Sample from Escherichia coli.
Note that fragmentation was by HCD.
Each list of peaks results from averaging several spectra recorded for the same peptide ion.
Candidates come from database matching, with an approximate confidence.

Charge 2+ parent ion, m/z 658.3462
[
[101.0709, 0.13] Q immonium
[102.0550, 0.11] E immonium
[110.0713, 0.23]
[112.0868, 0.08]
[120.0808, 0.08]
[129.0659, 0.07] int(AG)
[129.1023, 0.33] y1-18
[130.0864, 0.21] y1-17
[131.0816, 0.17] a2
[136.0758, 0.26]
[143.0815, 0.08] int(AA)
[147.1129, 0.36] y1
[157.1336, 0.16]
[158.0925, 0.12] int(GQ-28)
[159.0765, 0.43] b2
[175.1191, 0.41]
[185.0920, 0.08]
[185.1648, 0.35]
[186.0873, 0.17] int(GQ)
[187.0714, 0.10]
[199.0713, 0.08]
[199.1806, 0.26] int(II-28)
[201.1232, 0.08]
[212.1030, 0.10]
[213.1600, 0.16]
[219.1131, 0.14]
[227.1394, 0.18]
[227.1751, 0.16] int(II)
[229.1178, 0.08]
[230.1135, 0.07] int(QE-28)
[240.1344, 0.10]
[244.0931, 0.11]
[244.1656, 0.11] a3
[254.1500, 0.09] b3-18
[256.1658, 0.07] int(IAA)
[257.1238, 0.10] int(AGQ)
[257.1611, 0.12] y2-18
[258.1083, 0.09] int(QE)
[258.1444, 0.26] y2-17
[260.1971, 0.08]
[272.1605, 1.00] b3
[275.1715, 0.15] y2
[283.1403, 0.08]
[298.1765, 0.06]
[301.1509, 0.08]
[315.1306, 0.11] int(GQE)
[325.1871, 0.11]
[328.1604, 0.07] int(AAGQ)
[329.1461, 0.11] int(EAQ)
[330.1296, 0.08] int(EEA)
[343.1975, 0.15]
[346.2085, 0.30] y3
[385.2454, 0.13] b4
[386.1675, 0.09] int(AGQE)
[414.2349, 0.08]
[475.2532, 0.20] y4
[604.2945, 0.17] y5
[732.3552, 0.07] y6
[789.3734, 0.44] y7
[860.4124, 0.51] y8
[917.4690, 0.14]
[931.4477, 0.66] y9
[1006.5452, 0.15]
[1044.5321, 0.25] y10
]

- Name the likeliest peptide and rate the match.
  SAIIAAGQEEAQK
Conf.: near certain, 99%

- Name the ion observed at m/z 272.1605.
  Peak m/z 272.1605 -> b3: the first 3 residues (SAI), charge 1+.